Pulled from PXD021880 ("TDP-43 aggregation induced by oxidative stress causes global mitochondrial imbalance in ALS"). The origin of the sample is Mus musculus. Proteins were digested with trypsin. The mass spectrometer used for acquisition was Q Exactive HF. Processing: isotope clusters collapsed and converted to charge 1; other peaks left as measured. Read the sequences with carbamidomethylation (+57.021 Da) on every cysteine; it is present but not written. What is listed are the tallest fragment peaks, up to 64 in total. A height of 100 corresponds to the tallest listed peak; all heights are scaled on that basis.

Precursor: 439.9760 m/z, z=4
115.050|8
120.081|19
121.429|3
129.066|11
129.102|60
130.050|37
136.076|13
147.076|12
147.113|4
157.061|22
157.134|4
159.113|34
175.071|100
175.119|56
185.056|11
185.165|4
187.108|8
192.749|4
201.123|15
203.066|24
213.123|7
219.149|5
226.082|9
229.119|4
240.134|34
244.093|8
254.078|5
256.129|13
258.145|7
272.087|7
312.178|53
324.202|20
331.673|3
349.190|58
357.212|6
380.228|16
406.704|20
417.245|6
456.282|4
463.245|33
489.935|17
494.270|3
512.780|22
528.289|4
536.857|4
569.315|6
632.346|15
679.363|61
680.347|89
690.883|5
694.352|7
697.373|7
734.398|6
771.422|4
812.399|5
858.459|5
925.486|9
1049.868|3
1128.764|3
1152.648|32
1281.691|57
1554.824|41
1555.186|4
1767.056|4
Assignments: 175.071 [a2], 680.347 [y5-NH3], 679.363 [y5-H2O], 349.190 [y5^2], 1281.691 [y10], 175.119 [y1], 312.178 [y2], 1554.824 [y13], 240.134 [internal EK-H2O], 159.113 [internal SV-CO], 463.245 [y7^2], 1152.648 [y9], 203.066 [b2], 512.780 [y8^2], 406.704 [y6^2], 489.935 [y12^3], 201.123 [internal VE-CO], 632.346 [y10-H2O^2], 185.056 [b2-H2O], 925.486 [y7], 244.093 [internal DQ], 187.108 [internal SV], 258.145 [internal EK], 697.373 [y5], 272.087 [b3-H2O], 357.212 [internal VEK], 569.315 [y4], 734.398 [y12^2], 812.399 [y6], 690.883 [y11^2], 456.282 [internal VEKV], 229.119 [internal VE]
Call: DSSSVEKVLDQKEHR
Assignment confidence: 0.99
Mods: none
Calculated monoisotopic mass: 1755.8751 Da
Precursor mass error: -0.1 ppm
Explained intensity: 72%
Backbone bonds with an ion: 12 of 14
Organism: Mus musculus
Measured neutral mass: 1755.875 Da
Order not fixed by the main ion series: D1-S2, K12-E13